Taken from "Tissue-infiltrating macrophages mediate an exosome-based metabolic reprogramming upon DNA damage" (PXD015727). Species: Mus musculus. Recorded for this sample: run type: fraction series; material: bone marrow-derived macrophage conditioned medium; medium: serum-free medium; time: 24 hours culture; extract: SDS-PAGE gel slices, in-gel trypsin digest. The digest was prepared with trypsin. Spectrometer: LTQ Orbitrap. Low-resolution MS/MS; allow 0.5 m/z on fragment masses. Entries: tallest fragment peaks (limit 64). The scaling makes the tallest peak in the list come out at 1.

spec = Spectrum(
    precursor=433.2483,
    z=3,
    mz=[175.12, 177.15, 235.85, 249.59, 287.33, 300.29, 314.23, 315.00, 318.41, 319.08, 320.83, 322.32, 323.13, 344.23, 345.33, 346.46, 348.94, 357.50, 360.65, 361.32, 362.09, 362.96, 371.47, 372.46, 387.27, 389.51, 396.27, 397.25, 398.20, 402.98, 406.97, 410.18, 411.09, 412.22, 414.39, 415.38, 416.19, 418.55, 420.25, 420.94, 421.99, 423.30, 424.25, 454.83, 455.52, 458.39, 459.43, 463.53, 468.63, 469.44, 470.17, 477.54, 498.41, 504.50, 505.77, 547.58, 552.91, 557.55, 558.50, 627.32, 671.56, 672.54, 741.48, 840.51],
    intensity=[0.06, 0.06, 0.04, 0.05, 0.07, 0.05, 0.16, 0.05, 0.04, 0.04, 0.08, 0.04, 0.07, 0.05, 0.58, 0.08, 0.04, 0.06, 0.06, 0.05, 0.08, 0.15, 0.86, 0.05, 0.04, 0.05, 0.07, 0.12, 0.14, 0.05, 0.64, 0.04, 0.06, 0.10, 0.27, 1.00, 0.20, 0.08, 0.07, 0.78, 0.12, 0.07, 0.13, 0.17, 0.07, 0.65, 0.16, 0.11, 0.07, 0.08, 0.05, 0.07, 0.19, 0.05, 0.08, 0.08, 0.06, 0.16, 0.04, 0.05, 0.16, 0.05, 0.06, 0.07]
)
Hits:
1) [Carbamidomethyl]-FRHENVIGIR: 80%
Fragment assignments:
m/z 314.23: b4++
m/z 345.33: y3
m/z 361.32: b2
m/z 371.47: b5++
m/z 420.94: b6++
m/z 458.39: y4
m/z 459.43: y4 isotope
m/z 477.54: b7++
m/z 498.41: b3
m/z 547.58: y9++
m/z 557.55: y5
m/z 558.50: y5 isotope
m/z 627.32: b4
m/z 671.56: y6
m/z 672.54: y6 isotope
m/z 741.48: b5
m/z 840.51: b6